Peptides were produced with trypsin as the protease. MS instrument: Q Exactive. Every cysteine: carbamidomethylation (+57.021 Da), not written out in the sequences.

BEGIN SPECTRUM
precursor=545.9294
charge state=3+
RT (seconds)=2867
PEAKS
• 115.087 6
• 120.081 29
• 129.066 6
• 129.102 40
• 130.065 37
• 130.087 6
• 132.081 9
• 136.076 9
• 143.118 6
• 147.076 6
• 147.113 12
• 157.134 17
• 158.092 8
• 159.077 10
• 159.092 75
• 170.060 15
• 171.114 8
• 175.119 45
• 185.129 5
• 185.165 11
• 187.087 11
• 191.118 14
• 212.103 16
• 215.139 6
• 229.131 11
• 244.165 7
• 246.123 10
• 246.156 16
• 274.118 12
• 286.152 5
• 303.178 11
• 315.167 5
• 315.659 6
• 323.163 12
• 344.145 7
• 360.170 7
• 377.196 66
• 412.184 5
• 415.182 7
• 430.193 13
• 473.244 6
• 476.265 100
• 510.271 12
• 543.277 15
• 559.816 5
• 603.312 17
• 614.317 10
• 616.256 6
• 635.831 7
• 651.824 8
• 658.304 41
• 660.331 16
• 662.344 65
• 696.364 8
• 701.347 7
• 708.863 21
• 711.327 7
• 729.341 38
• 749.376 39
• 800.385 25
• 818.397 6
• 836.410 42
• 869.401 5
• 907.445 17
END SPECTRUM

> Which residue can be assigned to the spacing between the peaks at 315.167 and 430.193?
The gap comes to 115.026. The residue that fits is aspartate (D), residue mass 115.027.

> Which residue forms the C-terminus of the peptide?
Arginine (R)

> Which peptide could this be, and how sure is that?
DAKDDLAASSWVMAR [strong, 95%]

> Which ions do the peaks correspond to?
476.265 y4+
159.092 imm W
377.196 y3+
662.344 y5+
175.119 y1+
836.410 y7+
658.304 b6+
749.376 y6+
729.341 b7+
800.385 b8+
907.445 y8+
157.134 internal LA-CO
246.156 y2+
430.193 b4+
323.163 y5-NH3++
274.118 internal SW
229.131 y2-NH3+
159.077 a2+
246.123 internal SW-CO
158.092 y1-NH3+
415.182 internal DDLA
344.145 internal DDL
711.327 b7-H2O+
360.170 y3-NH3+
701.347 a7+
818.397 y7-H2O+
869.401 b9-H2O+
412.184 b4-H2O+
315.167 b3+
185.129 internal LA